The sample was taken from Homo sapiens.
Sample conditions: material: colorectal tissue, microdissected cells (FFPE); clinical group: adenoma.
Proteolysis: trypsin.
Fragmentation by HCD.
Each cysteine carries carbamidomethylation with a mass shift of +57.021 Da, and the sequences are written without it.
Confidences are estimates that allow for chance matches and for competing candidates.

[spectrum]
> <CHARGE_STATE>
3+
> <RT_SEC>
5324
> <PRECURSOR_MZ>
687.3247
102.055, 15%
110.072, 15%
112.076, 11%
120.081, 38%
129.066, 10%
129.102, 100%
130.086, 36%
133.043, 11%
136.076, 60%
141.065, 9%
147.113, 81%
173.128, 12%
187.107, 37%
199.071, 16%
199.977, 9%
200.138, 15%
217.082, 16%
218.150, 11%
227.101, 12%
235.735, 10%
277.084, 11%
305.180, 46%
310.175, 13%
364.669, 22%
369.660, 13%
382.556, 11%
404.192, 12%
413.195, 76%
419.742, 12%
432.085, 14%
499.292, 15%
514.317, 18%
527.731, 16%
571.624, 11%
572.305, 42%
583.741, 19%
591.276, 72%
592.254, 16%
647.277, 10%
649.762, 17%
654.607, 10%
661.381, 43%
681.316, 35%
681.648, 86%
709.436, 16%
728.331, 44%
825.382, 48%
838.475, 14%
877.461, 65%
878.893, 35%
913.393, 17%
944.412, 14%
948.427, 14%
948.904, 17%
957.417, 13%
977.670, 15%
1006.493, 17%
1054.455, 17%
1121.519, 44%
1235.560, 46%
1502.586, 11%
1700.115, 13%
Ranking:
#1 RIMLFTN[Deamidated]EDNPHGNDSAK (prob. 99%)
Mods: deamidation on N7
Molecular formula: C86H134N26O31S
Mass error: +4.5 ppm
Protein: X-ray repair cross-complementing protein 6 (XRCC6, P12956)
Measured neutral mass: 2058.952 Da
What each peak is: y1-H2O+ 129.102, prec-NH3+++ 681.648, y1+ 147.113, y8++ 413.195, y6+ 591.276, b7+ 877.461, y8+ 825.382, y3+ 305.180, b10+ 1235.560, y7+ 728.331, b9+ 1121.519, b5+ 661.381, imm. F 120.081, y1-NH3+ 130.086, prec-H2O+++ 681.316, y7++ 364.669, y11-NH3++ 583.741, b4+ 514.317, y10+ 1054.455, b17-NH3++ 948.904, y12++ 649.762, b8+ 1006.493, b16-NH3++ 913.393, internal-TN[Deamidated]-H2O 199.071, y11++ 592.254, internal-TN[Deamidated] 217.082, y10++ 527.731, imm. E 102.055, y2-H2O+ 200.138, imm. H 110.072, b17-H2O++ 948.427, b17++ 957.417, y8-H2O++ 404.192, y2+ 218.150